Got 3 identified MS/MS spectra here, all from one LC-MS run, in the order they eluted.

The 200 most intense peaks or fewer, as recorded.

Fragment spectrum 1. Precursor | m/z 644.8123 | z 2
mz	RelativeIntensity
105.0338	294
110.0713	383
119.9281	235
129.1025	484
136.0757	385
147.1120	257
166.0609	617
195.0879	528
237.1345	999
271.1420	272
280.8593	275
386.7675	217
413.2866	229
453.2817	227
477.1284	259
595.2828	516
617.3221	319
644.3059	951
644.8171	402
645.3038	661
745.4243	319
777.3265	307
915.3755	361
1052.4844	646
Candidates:
#1 VHEYEEQVQK [90%]
Molecular formula: C56H85N15O20; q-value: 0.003; Measured neutral mass: 1287.610 Da; Residues the ladder does not order: E3-Q7, V8-Q9
Marked peaks:
237.1345,b(2)
1052.4844,y(8)
595.2828,y(9)^2+
129.1025,y(1)-H2O
136.0757,imm Y
110.0713,imm H
915.3755,b(7)
147.1120,y(1)

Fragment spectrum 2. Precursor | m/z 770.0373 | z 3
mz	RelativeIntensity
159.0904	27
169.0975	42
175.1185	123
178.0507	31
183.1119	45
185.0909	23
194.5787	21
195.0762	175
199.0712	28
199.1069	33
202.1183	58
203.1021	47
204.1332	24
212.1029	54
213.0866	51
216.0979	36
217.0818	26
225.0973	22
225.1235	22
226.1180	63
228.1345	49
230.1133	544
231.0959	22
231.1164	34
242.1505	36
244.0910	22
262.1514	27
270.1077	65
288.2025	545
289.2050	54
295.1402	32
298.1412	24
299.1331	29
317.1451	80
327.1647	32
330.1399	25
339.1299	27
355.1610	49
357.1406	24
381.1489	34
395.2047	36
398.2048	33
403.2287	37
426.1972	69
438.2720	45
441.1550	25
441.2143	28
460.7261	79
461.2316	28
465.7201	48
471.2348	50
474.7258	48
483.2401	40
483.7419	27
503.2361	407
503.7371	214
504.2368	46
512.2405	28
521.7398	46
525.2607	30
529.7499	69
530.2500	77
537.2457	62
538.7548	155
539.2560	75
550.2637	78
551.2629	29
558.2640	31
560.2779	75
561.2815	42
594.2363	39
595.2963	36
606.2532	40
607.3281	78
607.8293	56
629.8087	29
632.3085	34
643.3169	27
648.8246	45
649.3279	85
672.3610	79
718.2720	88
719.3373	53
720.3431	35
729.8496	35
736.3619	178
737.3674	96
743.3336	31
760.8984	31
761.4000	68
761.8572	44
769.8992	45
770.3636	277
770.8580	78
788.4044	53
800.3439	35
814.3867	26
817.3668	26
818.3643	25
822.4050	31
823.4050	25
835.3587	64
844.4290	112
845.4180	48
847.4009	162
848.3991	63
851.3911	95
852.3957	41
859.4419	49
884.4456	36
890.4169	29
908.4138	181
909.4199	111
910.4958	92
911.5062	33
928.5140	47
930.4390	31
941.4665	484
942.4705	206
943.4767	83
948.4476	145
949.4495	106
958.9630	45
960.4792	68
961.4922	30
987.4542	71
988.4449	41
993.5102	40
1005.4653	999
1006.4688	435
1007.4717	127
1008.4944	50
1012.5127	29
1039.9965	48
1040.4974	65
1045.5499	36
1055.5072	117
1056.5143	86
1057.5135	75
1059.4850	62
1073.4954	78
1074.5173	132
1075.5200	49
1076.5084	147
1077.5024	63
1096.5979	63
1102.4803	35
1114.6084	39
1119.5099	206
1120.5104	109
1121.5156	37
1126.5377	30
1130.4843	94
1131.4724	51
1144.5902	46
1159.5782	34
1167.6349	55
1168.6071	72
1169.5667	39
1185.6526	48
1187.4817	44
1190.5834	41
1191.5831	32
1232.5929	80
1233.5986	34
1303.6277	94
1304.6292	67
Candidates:
#1 TQSGGKM(+15.99)ELQLNPGDSVM(+15.99)DIR [99%]
Molecular formula: C93H158N28O36S2; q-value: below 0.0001; Measured neutral mass: 2307.090 Da; Residues the ladder does not order: T1-Q2, G4-E8
Marked peaks:
1005.4653,y(9)
288.2025,y(2)
230.1133,b(2)
941.4665,y(9)-CH4SO
1006.4688,y(9) M+1
503.2361,y(9)^2+
503.7371,y(9)^2+ M+1
942.4705,y(9)-CH4SO M+1
1119.5099,y(10)
908.4138,y(8)
736.3619,y(6)
538.7548,b(10)^2+
1076.5084,b(10)
948.4476,b(9)
1007.4717,y(9) M+2
175.1185,y(1)
1055.5072,y(10)-CH4SO
909.4199,y(8) M+1
1120.5104,y(10) M+1
949.4495,b(9) M+1
737.3674,y(6) M+1
851.3911,y(7)
1303.6277,b(12)
1056.5143,y(10)-CH4SO M+1
649.3279,y(5)
943.4767,y(9)-CH4SO M+2
317.1451,b(3)
1232.5929,y(11)
550.2637,y(4)
530.2500,b(10)-H2O^2+ M+1
539.2560,b(10)^2+ M+1
1057.5135,y(10)-CH4SO M+2
987.4542,y(9)-H2O
529.7499,b(10)-H2O^2+
426.1972,y(7)^2+
1304.6292,b(12) M+1
270.1077,internal PGD
1040.4974,y(19)^2+ M+1
835.3587,b(8)
1077.5024,b(10) M+1
1059.4850,b(10)-NH3
202.1183,y(3)^2+
289.2050,y(2) M+1
212.1029,b(2)-H2O
719.3373,y(6)-NH3
213.0866,b(2)-NH3
471.2348,y(9)-CH4SO^2+
228.1345,internal LN
465.7201,b(9)-H2O^2+
1039.9965,y(19)^2+
474.7258,b(9)^2+
504.2368,y(9)^2+ M+2
958.9630,y(17)-H2O^2+
852.3957,y(7) M+1
988.4449,y(9)-NH3
1121.5156,y(10) M+2
403.2287,y(3)
216.0979,internal QS
595.2963,b(11)^2+
242.1505,internal LQ
884.4456,b(9)-CH4SO
1102.4803,y(10)-NH3
720.3431,y(6)-NH3 M+1
632.3085,y(5)-NH3
231.1164,b(2) M+1
1233.5986,y(11) M+1
930.4390,b(9)-H2O
551.2629,y(4) M+1
299.1331,b(3)-H2O
643.3169,b(12)-H2O^2+
330.1399,internal QSGG
357.1406,b(4)-NH3

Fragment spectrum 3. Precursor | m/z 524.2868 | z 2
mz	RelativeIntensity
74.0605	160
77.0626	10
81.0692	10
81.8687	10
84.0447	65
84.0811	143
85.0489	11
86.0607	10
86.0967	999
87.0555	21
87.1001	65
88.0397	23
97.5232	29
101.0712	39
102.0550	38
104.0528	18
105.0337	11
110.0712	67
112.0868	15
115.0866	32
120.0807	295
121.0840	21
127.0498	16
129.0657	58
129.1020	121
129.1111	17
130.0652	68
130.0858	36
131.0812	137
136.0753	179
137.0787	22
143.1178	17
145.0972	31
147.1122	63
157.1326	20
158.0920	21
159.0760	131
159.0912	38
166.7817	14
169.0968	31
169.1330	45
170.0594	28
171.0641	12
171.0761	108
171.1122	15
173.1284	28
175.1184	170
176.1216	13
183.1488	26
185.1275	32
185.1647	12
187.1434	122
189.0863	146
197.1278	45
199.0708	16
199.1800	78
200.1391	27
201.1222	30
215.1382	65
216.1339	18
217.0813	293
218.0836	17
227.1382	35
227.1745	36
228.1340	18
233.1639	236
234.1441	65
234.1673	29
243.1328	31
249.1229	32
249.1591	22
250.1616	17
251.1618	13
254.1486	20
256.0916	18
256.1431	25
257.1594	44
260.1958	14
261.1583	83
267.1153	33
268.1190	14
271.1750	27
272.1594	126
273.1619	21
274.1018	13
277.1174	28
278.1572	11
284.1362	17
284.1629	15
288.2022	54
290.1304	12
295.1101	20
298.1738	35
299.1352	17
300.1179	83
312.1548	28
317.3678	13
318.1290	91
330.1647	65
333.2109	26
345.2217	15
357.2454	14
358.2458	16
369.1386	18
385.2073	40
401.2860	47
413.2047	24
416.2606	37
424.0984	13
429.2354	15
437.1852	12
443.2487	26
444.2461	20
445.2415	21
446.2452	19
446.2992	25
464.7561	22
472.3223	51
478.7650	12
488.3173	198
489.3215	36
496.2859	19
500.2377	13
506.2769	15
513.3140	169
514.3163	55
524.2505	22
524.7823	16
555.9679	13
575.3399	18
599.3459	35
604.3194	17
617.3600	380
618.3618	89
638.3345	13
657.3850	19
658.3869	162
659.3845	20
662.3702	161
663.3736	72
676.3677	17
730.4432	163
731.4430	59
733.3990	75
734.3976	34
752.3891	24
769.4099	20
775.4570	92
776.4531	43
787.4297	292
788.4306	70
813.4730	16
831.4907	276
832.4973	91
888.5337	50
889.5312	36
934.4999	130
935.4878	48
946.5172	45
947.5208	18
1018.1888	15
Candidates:
#1 TDTLESLIR [99%]
Molecular formula: C44H78N12O17; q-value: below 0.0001; Measured neutral mass: 1046.559 Da; Residues the ladder does not order: none
Marked peaks:
86.0967,imm L/I
617.3600,y(5)
217.0813,b(2)
831.4907,y(7)
488.3173,y(4)
175.1184,y(1)
730.4432,y(6)
74.0605,a(1)
189.0863,a(2)
318.1290,b(3)
832.4973,y(7) M+1
618.3618,y(5) M+1
300.1179,b(3)-H2O
84.0447,imm E-H2O
87.1001,imm L/I M+1
330.1647,internal DTL
731.4430,y(6) M+1
288.2022,y(2)
401.2860,y(3)
946.5172,y(8)
102.0550,imm E
489.3215,y(4) M+1
599.3459,y(5)-H2O
312.1548,internal DTL-H2O
271.1750,y(2)-NH3
443.2487,internal LESL
413.2047,b(4)-H2O
88.0397,imm D
464.7561,y(8)-H2O^2+
158.0920,y(1)-NH3
947.5208,y(8) M+1
218.0836,b(2) M+1
813.4730,y(7)-H2O
199.0708,b(2)-H2O
112.0868,imm R-NH3
176.1216,y(1) M+1
290.1304,a(3)
85.0489,imm E-H2O M+1
Probably co-isolated: IFEGEALLR, charge 2, m/z 524.30; its peaks: b(2) 261.1583, y(4) 472.3223, y(6) 658.3869, y(7) 787.4297, y(8) 934.4999

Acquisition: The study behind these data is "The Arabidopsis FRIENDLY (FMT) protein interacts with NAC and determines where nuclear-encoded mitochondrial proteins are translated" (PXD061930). Taxon: Arabidopsis thaliana. Sample details: material: seedlings; time: 8 days growth, 6 h biotin labelling; medium: liquid medium; extract: streptavidin-purified biotinylated proteins, on-bead trypsin digest. The peptides come from proteins digested with trypsin. What were the spectra measured on? Q Exactive Plus.